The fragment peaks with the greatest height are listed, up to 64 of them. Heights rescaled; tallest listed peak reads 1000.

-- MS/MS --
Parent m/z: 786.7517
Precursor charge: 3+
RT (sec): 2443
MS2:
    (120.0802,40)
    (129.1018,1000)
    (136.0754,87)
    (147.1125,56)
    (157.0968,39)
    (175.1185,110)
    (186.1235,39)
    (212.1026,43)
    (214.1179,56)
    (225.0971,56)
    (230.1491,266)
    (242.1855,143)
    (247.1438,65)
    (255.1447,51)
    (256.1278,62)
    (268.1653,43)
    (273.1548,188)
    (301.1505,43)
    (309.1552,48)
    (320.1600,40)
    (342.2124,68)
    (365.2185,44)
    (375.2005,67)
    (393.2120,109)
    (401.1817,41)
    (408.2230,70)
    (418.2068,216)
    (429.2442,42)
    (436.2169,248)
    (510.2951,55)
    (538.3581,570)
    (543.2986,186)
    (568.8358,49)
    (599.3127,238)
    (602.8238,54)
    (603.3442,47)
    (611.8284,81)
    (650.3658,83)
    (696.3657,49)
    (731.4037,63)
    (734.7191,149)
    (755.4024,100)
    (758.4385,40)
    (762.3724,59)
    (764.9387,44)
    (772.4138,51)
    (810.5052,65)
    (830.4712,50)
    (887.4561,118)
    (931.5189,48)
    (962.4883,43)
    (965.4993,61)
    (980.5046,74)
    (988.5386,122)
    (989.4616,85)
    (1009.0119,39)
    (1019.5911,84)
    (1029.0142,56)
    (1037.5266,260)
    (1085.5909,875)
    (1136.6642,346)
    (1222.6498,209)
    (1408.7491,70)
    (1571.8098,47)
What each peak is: 175.1185 is y1, 603.3442 is y5, 731.4037 is y6, 830.4712 is y7, 931.5189 is y8, 988.5386 is y9, 1085.5909 is y10, 543.2986 is y10++, 1222.6498 is y11, 611.8284 is y11++, 1408.7491 is y13, 1571.8098 is y14, 887.4561 is y16++, 965.4993 is y18++, 1009.0119 is y19++, 734.7191 is y21+++, 157.0968 is b1, 342.2124 is b3, 429.2442 is b4, 1037.5266 is b10, 602.8238 is y11-H2O++, 696.3657 is y13-NH3++, 1029.0142 is y20-NH3++, 268.1653 is b2-NH3, 129.1018 is a1, 186.1235 is internal-KG, 255.1447 is internal-KGS-H2O, 256.1278 is internal-PGT, 273.1548 is internal-KGS, 301.1505 is internal-GSGV, 136.0754 is imm Y
Best match: (+43.01)-LKGSGVTTYSVHPGTVQSELVR [very high]
Modified residues: carbamylation on the N-terminus; Calculated monoisotopic mass: 2357.2339 Da; Error: -0.3 ppm; Bonds covered: 15 of 21; Protein match: Retinol dehydrogenase 11 (RDH11, Q8TC12); Organism: Homo sapiens; Observed mass: 2357.233 Da; Residues whose order the peaks leave open: K2-G3, G5-V6, S18-V21

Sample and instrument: The sample originates from Homo sapiens. Sample details: clinical group: histologically normal; time: fetal; material: testis; extract: basic reversed-phase peptide fractionation; method: basic reversed-phase fractionation, LTQ Orbitrap Elite; fraction: 08. Proteolytic enzyme: trypsin. Frag. method: HCD.